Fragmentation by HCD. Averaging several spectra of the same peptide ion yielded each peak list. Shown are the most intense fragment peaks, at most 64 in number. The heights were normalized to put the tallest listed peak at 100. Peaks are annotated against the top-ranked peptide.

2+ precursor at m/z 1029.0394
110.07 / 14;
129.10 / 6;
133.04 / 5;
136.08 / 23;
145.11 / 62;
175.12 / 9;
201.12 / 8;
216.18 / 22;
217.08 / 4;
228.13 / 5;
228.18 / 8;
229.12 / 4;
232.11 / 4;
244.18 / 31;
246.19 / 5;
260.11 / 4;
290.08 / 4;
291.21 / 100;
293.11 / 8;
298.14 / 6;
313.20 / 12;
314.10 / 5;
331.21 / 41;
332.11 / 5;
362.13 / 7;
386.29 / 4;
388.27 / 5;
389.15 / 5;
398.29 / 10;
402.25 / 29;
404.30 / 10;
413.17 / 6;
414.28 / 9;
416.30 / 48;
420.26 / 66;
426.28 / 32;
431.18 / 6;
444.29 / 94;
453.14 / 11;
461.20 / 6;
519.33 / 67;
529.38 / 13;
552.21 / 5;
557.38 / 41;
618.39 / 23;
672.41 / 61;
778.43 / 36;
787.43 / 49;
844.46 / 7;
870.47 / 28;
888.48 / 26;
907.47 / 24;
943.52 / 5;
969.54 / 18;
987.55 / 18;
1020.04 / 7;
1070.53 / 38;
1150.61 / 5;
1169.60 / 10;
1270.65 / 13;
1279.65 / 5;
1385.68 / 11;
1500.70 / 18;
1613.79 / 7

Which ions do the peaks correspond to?
133.04  imm(C(cam))
136.08  imm(Y)
145.11  intact tag
201.12  SL internal
216.18  a1
217.08  DT internal
229.12  LD internal
232.11  C[Carbamidomethyl]V-CO internal
244.18  b1
260.11  C[Carbamidomethyl]V internal
290.08  EC[Carbamidomethyl] internal
291.21  y1
293.11  YE internal
313.20  b2-H2O
314.10  DDT-H2O internal
331.21  b2
332.11  DDT internal
389.15  EC[Carbamidomethyl]V internal
402.25  y2-H2O
416.30  a3
420.26  y2
426.28  b3-H2O
431.18  DDTV internal
444.29  b3
453.14  YEC[Carbamidomethyl] internal
519.33  y3
529.38  a4
552.21  VYEC[Carbamidomethyl] internal
557.38  b4
618.39  y4
672.41  b5
778.43  y5
787.43  b6
870.47  b7-H2O
888.48  b7
907.47  y6
969.54  b8-H2O
987.55  b8
1020.04  prec-H2O++
1070.53  y7
1150.61  b9
1169.60  y8
1270.65  y9
1279.65  b10
1385.68  y10
1500.70  y11
1613.79  y12

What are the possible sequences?
1) [iTRAQ4plex]-VSLLDDTVYEC[Carbamidomethyl]VVEK[iTRAQ4plex] (confidence 0.99)

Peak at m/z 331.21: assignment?
The peak at m/z 331.21 belongs to b2, i.e. the first 2 residues (VS), charge 1+.